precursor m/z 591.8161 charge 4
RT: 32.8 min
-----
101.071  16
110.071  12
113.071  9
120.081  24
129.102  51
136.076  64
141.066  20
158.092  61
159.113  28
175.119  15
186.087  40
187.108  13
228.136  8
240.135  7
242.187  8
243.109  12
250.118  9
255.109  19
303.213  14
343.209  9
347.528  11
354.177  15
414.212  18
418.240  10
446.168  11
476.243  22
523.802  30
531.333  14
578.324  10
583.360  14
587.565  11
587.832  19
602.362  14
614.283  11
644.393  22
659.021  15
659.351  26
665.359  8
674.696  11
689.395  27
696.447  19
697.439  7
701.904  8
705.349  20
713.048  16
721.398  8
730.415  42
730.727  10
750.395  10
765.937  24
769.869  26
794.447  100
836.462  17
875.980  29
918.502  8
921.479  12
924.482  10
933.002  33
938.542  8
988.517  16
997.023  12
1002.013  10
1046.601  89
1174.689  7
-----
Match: NASVQNYGAGDLKPLFSAIDRK (high)
Mods: none; Precursor error: +5.0 ppm; Explained intensity: 69%; Species: Akkermansia muciniphila
Interpreted peaks:
imm(Q): 101.07
imm(F): 120.08
y1-H2O: 129.10
imm(Y): 136.08
a2: 158.09
int(SV-CO): 159.11
b2: 186.09
int(SV): 187.11
int(VQ): 228.14
int(LK): 242.19
int(QN): 243.11
b3-H2O: 255.11
y2: 303.21
b4-H2O: 354.18
y3: 418.24
y9++: 523.80
y4: 531.33
p-NH3++++: 587.57
y5: 602.36
b6: 614.28
y11++: 644.39
y6: 689.40
y12++: 701.90
y13++: 730.42
y14++: 765.94
y15++: 794.45
y7: 836.46
y16++: 875.98
y17-NH3++: 924.48
y17++: 933.00
y18-NH3++: 988.52
y18++: 997.02
y9: 1046.60
y10: 1174.69

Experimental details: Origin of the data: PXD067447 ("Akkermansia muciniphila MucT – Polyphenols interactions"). Origin (species): Akkermansia muciniphila ATCC BAA-835. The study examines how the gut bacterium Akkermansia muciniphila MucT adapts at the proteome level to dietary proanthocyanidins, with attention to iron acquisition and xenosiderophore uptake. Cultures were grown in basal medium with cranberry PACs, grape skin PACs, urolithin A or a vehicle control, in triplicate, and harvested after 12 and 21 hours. Protease used: trypsin. Instrument: Orbitrap Exploris 480, HCD.